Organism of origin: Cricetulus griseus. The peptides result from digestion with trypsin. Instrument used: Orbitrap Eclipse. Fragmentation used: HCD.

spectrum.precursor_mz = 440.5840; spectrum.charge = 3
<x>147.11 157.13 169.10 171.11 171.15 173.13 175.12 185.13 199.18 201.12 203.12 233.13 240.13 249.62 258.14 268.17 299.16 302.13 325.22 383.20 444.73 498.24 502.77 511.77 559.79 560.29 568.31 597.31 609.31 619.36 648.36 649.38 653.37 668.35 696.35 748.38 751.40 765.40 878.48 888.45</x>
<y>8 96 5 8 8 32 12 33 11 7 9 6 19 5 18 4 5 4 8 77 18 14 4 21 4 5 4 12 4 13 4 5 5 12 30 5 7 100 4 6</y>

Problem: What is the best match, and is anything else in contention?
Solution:
- ALLGSLPAVHGER (confidence 99%)

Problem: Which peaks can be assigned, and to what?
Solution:
  175.12 y1 +R
  498.24 y4 +HGE
  249.62 y4^2
  597.31 y5 +V
  299.16 y5^2
  668.35 y6 +A
  765.40 y7 +P
  383.20 y7^2
  878.48 y8 +L
  511.77 y10^2 +GS
  568.31 y11^2 +L
  185.13 b2 +AL
  502.77 y10-18^2
  157.13 a2
  169.10 int PA
  171.11 int LG
  173.13 int SL-28
  201.12 int SL
  240.13 int LGS-18
  258.14 int LGS
  268.17 int PAV